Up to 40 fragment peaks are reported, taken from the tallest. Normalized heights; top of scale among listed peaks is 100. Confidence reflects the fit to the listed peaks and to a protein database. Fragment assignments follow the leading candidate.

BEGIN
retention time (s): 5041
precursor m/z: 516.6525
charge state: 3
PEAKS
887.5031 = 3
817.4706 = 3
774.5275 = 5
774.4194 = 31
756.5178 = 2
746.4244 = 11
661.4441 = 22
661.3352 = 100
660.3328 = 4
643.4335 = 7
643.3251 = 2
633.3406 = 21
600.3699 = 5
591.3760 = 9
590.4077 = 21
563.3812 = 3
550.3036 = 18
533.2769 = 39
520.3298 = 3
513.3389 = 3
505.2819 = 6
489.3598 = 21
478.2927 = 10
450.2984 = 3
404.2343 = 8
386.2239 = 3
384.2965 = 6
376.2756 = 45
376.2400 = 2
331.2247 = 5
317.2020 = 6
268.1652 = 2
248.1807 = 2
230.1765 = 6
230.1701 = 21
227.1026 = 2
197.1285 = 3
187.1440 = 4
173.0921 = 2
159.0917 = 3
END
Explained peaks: 173.0921 = AT internal, 230.1701 = whole tag, 317.2020 = b1, 331.2247 = y4 2+, 376.2400 = a2, 376.2756 = y1, 386.2239 = b2-H2O, 404.2343 = b2, 489.3598 = y2, 505.2819 = a3, 533.2769 = b3, 590.4077 = y3, 633.3406 = a4, 643.3251 = b4-H2O, 643.4335 = y4-H2O, 661.3352 = b4, 661.4441 = y4, 746.4244 = a5, 756.5178 = y5-H2O, 774.4194 = b5, 774.5275 = y5, 887.5031 = b6
Best hit: [+229.1629]-SSEQILATLK[+229.1629] - secure
Modifications: a TMT 6/10/11-plex tag on the N-terminus and a TMT 6/10/11-plex tag on K10 | Formula: C63[13C]8H124N14[15N]2O21 | Calculated monoisotopic mass: 1546.9336 Da | Bonds covered: 9 of 9 | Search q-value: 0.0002 | Protein: Pre-mRNA-processing factor 19 (PRPF19, Q9UMS4)

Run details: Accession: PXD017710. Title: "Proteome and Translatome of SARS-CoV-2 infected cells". The sample material stems from Homo sapiens. The sample: run type: fraction series; material: cells; fraction: 5. Digested with trypsin. MS/MS on Q Exactive HF, fragmentation by HCD.